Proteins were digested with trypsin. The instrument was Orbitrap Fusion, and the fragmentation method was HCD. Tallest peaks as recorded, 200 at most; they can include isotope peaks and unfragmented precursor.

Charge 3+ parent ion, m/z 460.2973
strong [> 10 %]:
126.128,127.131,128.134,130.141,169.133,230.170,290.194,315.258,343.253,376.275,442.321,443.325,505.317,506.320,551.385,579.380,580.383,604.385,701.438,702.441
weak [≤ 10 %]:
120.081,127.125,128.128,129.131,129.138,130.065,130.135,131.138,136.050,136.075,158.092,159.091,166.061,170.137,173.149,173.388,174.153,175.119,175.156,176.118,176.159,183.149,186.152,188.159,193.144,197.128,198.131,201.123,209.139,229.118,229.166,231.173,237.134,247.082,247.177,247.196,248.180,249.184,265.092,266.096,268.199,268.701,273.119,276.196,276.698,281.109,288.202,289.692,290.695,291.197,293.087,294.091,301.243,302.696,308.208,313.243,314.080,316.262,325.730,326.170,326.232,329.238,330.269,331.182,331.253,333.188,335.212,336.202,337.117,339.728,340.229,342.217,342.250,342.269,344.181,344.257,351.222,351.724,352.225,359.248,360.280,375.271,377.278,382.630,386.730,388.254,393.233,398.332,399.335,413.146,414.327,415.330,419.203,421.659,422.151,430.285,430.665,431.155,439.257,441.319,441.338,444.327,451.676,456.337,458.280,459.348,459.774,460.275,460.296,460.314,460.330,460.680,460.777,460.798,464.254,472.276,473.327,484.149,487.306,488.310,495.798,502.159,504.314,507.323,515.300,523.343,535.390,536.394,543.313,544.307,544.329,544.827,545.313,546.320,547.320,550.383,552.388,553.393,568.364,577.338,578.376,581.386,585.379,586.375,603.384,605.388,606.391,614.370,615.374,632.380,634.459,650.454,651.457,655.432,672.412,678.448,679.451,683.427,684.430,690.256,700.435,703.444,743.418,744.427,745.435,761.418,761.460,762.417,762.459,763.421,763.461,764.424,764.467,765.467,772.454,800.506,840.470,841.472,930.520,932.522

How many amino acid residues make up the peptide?
Its length is 8 residues.

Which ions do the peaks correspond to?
{"126.128": "reporter", "127.125": "reporter", "127.131": "reporter", "128.128": "reporter", "128.134": "reporter", "129.131": "reporter", "129.138": "reporter", "130.135": "reporter", "130.141": "reporter", "131.138": "reporter", "169.133": "int(VP-28)", "170.137": "int(VP-28) 13C", "197.128": "int(VP)", "198.131": "int(VP) 13C", "201.123": "int(VE-28)", "209.139": "int(VH-28)", "229.118": "int(VE)", "230.170": "intact tag", "231.173": "intact tag 13C", "237.134": "int(VH)", "290.194": "b3^2+", "290.695": "b3^2+ 13C", "291.197": "b3^2+ 13C2", "302.696": "y3^2+", "315.258": "a1", "316.262": "a1 13C", "326.170": "int(PVE)", "336.202": "int(VHV)", "339.728": "b4^2+", "340.229": "b4^2+ 13C", "342.217": "y4-18^2+", "343.253": "b1", "344.257": "b1 13C", "351.222": "y4^2+", "351.724": "y4^2+ 13C", "352.225": "y4^2+ 13C2", "359.248": "y1-17", "376.275": "y1", "377.278": "y1 13C", "388.254": "b5^2+", "414.327": "a2", "415.330": "a2 13C", "442.321": "b2", "443.325": "b2 13C", "444.327": "b2 13C2", "460.296": "p^3+", "487.306": "y2-18", "488.310": "y2-18 13C", "505.317": "y2", "506.320": "y2 13C", "507.323": "y2 13C2", "551.385": "a3", "552.388": "a3 13C", "553.393": "a3 13C2", "579.380": "b3", "580.383": "b3 13C", "581.386": "b3 13C2", "586.375": "y3-18", "604.385": "y3", "605.388": "y3 13C", "606.391": "y3 13C2", "650.454": "a4", "651.457": "a4 13C", "678.448": "b4", "679.451": "b4 13C", "683.427": "y4-18", "684.430": "y4-18 13C", "701.438": "y4", "702.441": "y4 13C", "703.444": "y4 13C2", "800.506": "y5"}

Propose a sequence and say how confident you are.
{"(+229.16)-IVHVPVEK(+229.16)": 0.99}

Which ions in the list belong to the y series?
y1, y2, y3, y4 and y5.

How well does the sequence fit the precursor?
The calculated m/z is 460.2989, so the error is -3.5 ppm.

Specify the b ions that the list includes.
b1, b2, b3, b4 and b5.